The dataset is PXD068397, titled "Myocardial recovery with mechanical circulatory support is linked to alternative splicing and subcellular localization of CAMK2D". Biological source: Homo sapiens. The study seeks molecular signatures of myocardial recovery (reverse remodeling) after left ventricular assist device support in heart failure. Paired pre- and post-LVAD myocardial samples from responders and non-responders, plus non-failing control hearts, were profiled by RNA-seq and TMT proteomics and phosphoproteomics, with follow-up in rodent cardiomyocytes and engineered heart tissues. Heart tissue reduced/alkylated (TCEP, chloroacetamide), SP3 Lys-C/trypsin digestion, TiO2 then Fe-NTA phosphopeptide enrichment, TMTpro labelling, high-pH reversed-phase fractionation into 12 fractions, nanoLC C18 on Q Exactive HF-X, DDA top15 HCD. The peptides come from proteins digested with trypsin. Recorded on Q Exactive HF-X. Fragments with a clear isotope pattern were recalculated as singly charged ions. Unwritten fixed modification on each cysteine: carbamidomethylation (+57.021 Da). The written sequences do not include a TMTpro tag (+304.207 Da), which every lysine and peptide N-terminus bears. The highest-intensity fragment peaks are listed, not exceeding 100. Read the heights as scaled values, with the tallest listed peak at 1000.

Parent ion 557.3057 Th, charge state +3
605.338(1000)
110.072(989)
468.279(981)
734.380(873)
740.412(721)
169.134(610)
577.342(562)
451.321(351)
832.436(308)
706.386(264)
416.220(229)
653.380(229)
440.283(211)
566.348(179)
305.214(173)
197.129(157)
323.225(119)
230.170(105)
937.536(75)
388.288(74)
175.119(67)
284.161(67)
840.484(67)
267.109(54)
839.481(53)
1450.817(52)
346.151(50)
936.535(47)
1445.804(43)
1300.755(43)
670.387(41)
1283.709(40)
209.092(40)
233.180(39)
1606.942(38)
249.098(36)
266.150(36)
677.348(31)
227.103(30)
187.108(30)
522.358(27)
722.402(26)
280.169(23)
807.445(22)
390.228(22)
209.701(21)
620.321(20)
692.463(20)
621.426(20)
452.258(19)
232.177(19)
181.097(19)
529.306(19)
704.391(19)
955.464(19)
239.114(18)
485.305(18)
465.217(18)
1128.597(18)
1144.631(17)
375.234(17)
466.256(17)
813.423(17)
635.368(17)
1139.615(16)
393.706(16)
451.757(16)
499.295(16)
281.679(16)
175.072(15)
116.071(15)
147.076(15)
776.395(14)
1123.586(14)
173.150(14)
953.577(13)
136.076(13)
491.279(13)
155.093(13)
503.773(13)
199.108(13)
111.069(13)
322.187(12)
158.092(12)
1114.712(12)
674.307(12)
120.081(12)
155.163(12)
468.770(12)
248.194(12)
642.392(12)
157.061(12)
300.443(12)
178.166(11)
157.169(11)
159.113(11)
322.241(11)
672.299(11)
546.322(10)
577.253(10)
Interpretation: YHEPVSSDK (prob. 99%)
Mods: only the fixed ones; Theoretical neutral mass: 1668.8968 Da; Precursor mass error: -0.9 ppm; Share of listed intensity explained: 80%; Bonds covered: 8 of 8; From protein: Calsequestrin-2 (CASQ2, O14958); Residues: 56-64; Cleavage: one end was not made by the enzyme; Order not shown by the fragments: none
Interpreted peaks: 605.338 = b2 | 110.072 = Imm-H | 468.279 = b1 | 734.380 = b3 | 740.412 = y4 | 169.134 = PV-CO internal | 577.342 = a2 | 451.321 = y1 | 706.386 = a3 | 416.220 = b4++ | 653.380 = y3 | 440.283 = a1 | 566.348 = y2 | 305.214 = whole tag | 197.129 = PV internal | 284.161 = PVS internal | 267.109 = HE internal | 839.481 = y5 | 936.535 = y6 | 209.092 = EP-H2O internal | 249.098 = HE-H2O internal | 266.150 = PVS-H2O internal | 227.103 = EP internal | 187.108 = VS internal | 722.402 = y4-H2O | 239.114 = HE-CO internal | 813.423 = b4-H2O | 635.368 = y3-H2O | 175.072 = SS internal | 147.076 = SS-CO internal | 136.076 = Imm-Y | 199.108 = EP-CO internal | 468.770 = y6++ | 157.061 = SS-H2O internal | 159.113 = VS-CO internal